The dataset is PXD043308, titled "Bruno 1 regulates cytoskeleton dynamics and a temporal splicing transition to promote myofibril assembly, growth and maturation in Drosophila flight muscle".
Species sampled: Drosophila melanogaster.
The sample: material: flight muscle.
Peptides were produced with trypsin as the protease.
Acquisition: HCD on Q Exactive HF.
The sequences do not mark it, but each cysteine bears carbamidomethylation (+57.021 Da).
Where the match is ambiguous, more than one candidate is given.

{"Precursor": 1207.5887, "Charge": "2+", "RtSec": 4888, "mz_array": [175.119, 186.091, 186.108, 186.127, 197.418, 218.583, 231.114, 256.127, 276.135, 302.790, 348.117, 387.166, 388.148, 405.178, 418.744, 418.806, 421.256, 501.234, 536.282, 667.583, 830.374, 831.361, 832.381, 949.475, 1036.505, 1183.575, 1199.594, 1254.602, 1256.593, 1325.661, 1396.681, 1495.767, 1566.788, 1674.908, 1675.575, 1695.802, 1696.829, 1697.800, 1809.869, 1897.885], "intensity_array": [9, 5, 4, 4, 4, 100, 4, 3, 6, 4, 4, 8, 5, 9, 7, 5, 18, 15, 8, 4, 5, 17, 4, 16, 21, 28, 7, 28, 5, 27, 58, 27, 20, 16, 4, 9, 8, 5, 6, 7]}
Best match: QFELSNEAVAAAFSGNLEDFVR
Match confidence: 99%
Modifications: none; Formula: C107H160N28O36; Calculated mass: 2413.1550 Da; Explained intensity: 61%; Bond coverage: 14 of 21; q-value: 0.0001; Protein match: Proteasomal ubiquitin receptor ADRM1 homolog (Rpn13, Q7K2G1); Residues: 318-339; Residues whose order the peaks leave open: Q1-F2, L4-S5, N6-E7, G15-E18, F20-V21
What each peak is: 175.12 y1 | 276.14 b2 | 387.17 b3-H2O | 388.15 b3-NH3 | 405.18 b3 | 421.26 y3 | 501.23 b4-NH3 | 536.28 y4 | 830.37 b7-H2O | 831.36 b7-NH3 | 949.48 y8 | 1036.51 y9 | 1183.58 y10 | 1254.60 y11 | 1325.66 y12 | 1396.68 y13 | 1495.77 y14 | 1566.79 y15 | 1809.87 y17